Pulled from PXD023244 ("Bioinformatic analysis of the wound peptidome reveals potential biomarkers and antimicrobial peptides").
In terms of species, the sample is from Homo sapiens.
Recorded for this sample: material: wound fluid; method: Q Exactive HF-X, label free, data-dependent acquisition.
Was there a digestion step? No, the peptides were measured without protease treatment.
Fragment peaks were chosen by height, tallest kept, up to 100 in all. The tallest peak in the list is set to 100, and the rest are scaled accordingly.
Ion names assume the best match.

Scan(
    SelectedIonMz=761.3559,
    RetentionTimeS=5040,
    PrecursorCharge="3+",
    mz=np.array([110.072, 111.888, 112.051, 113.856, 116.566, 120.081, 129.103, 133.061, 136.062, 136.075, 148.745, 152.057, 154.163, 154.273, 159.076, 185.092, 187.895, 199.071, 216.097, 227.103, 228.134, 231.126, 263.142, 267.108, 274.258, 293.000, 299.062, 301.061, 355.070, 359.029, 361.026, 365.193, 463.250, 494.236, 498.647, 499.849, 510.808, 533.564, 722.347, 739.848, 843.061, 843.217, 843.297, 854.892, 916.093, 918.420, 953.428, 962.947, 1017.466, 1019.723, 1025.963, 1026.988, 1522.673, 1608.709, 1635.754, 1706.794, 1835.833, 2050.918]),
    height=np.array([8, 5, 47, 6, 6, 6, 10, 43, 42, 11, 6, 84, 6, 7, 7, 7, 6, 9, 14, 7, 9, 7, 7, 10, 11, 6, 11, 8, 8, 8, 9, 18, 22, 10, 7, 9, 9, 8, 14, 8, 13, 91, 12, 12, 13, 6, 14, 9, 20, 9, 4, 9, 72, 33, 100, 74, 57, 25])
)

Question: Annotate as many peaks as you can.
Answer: 110.07 immonium H | 133.06 y1 | 216.10 internal-SQ | 228.13 b2 | 267.11 internal-HE | 365.19 b3 | 494.24 b4 | 722.35 b6 | 918.42 b16(2+) | 953.43 b17-NH3(2+) | 1025.96 b18(2+) | 1522.67 b13 | 1635.75 b14 | 1706.79 b15 | 1835.83 b16 | 2050.92 b18

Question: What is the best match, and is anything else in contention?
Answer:
  VQHELDEAEERADIAESQVN, 99%

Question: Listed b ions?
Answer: b2, b3, b4, b6, b13, b14, b15, b16 and b18.

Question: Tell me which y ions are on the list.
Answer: y1.

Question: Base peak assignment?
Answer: The peak at m/z 1635.754 is assigned to b14, which represents the first 14 residues (VQHELDEAEERADI), charge 1+.

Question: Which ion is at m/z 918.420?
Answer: The peak at m/z 918.420 is b16(2+): the first 16 residues (VQHELDEAEERADIAE), charge 2+.